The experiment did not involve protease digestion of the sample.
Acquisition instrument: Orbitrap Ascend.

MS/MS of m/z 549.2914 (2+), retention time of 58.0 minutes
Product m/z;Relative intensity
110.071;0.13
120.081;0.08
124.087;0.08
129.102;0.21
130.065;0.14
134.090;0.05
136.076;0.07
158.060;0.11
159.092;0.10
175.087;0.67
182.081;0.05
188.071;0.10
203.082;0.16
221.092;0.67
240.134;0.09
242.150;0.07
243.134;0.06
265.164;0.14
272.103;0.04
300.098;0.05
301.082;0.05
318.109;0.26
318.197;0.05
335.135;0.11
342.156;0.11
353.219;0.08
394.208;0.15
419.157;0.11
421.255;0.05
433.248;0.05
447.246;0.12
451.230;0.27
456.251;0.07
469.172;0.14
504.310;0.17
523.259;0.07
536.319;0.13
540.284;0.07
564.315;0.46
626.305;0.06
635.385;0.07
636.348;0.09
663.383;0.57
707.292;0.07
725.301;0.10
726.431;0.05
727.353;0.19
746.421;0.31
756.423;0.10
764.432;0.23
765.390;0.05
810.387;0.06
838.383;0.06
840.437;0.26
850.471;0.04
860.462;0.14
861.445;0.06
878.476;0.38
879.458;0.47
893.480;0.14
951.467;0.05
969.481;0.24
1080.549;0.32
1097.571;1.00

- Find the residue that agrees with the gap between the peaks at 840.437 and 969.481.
  The step is 129.044; glutamate (E) has residue mass 129.043 and matches it.

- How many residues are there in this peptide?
  Its length is 9 residues.

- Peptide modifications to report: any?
  None.

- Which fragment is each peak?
  - 342.156: y2
- 626.305: y5
- 727.353: y6
- 840.437: y7
- 969.481: y8
- 756.423: b7
- 893.480: b8
- 447.246: b8(2+)
- 951.467: y8-H2O
- 240.134: b2-H2O
- 353.219: b3-H2O
- 540.284: precursor-H2O(2+)
- 1097.571: precursor
- 110.071: H immonium
- 159.092: W immonium

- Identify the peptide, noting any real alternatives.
  1. KELTGLNHW (confidence 99%)